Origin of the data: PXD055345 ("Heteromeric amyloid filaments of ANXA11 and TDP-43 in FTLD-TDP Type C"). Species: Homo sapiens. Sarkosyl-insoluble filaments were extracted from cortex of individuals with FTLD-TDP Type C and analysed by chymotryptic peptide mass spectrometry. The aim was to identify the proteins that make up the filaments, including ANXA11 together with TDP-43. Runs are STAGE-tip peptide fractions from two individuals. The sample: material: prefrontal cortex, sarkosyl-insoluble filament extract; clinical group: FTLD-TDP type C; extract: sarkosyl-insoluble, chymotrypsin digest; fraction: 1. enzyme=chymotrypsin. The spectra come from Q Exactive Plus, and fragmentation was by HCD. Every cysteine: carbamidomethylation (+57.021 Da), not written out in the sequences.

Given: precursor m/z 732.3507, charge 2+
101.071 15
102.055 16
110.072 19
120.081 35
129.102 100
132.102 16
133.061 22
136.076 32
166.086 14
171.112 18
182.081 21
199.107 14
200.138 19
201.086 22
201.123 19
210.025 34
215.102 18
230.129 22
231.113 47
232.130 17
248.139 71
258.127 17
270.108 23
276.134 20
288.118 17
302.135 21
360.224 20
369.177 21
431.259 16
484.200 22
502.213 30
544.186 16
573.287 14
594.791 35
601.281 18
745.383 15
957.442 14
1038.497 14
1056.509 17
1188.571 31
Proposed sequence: QFPTDDDTIAKVN - highly likely
PTMs: none
Molecular formula: C63H98N16O24
Error: -4.9 ppm
Bonds covered: 5 of 12
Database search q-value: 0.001
Source protein: Septin-10 (SEPTIN10, Q9P0V9)
Peptide ends: one end was not made by the enzyme
Order taken from the database: Q1-F2, P3-I9
Annotated peaks: 101.071 a_1; 120.081 immonium F; 133.061 y_1; 215.102 y_2-NH3; 232.130 y_2; 248.139 a_2; 258.127 b_2-H2O; 276.134 b_2; 360.224 y_3; 431.259 y_4; 544.186 internal-PTDDD; 594.791 y_11²⁺; 1188.571 y_11